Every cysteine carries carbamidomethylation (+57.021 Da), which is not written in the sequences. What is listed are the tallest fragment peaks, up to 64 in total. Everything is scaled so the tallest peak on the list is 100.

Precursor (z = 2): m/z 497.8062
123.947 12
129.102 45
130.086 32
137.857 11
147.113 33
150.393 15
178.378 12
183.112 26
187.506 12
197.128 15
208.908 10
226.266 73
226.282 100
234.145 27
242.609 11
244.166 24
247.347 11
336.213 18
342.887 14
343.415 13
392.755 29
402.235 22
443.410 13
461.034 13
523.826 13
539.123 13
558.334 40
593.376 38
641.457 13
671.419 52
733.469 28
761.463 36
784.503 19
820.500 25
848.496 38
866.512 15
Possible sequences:
1) (pyro)-QVLLRPASK: 99%
Explained intensity: 55%
Bonds covered: 6 of 8
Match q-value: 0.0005
Protein: Uncharacterized protein (CHLRE_05g234637v5, A8JE07)
What each peak is: 671.419 (y6+), 129.102 (y1-H2O+), 558.334 (y5+), 848.496 (b8+), 593.376 (b5+), 761.463 (b7+), 147.113 (y1+), 130.086 (y1-NH3+), 392.755 (y7++), 733.469 (a7+), 234.145 (y2+), 183.112 (a2+), 820.500 (a8+), 402.235 (y4+), 784.503 (y7+), 336.213 (y6++)

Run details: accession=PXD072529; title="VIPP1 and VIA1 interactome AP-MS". Species in the dataset: Synechocystis sp. PCC 6803 and Chlamydomonas reinhardtii. Experimental condition: extract: co-immunoprecipitation eluate, in-gel trypsin digest. The peptides come from proteins digested with trypsin. Fragmentation | HCD.